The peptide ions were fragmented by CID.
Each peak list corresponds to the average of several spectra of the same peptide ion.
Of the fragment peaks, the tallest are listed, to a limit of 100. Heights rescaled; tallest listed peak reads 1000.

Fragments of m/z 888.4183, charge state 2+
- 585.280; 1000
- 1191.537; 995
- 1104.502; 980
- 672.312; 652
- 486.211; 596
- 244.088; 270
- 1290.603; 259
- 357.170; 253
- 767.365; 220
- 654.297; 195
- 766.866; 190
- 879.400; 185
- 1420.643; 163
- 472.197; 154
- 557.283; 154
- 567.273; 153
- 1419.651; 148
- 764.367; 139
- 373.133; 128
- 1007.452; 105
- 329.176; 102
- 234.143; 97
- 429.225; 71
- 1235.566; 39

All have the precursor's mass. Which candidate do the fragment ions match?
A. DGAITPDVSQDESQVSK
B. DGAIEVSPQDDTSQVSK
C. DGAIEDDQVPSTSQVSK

Answer: B
Matched ions (b and y): 6 for A, 14 for B and 7 for C.

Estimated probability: 0.99
Annotation: 234.143 y2; 244.088 b3; 329.176 a4; 357.170 b4; 429.225 int IEVS; 486.211 b5; 557.283 a6; 567.273 b6-H2O; 585.280 b6; 654.297 b7-H2O; 672.312 b7; 764.367 y7; 766.866 y14++; 767.365 y14++ isotope; 879.400 y8; 1007.452 y9; 1104.502 y10; 1191.537 y11; 1290.603 y12; 1419.651 y13; 1420.643 y13 isotope